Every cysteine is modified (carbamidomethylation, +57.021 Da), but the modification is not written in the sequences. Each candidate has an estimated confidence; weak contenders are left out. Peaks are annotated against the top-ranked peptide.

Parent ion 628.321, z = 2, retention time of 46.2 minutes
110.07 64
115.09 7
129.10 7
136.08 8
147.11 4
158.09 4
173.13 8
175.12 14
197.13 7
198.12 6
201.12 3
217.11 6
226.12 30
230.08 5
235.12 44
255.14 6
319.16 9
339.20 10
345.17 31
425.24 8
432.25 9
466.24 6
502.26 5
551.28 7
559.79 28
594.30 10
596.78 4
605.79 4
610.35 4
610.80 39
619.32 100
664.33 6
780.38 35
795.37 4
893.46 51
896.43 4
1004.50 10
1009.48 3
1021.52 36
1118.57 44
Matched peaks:
| m/z | ion |
|---|---|
| 175.12 | y1 +R |
| 466.24 | y3 +QY |
| 594.30 | y4 +Q |
| 780.38 | y5 +W |
| 893.46 | y6 +I |
| 1021.52 | y7 +Q |
| 1118.57 | y8 +P |
| 559.79 | y8^2 |
| 235.12 | b2 +HP |
| 158.09 | y1-17 |
| 1004.50 | y7-17 |
| 551.28 | y8-17^2 |
| 217.11 | b2-18 |
| 345.17 | b3-18 |
| 619.32 | prec-18^2 |
| 198.12 | internal PQ-28 |
| 226.12 | internal PQ |
| 339.20 | internal PQI |
| 110.07 | imm(H) |
| 136.08 | imm(Y) |
Call: HPQIWQQYR
Match confidence: very strong, 99%
PTMs: none | Theoretical neutral mass: 1254.6258 Da | Matched intensity: 79% | Bond coverage: 7 of 8 | Source protein: Putative thiol:disulfide interchange protein (PBR_0100, D8E0Q0) | Protein positions: 283-291 | Protein's organism: Segatella baroniae | Observed mass: 1254.627 Da | Residues whose order the peaks leave open: Q7-Y8

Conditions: The origin of the sample is Segatella baroniae B14. The sample: strain: B14; material: cells; medium: M2-B. Proteolysis was carried out with trypsin. MS instrument: Q Exactive HF | fragmentation: HCD.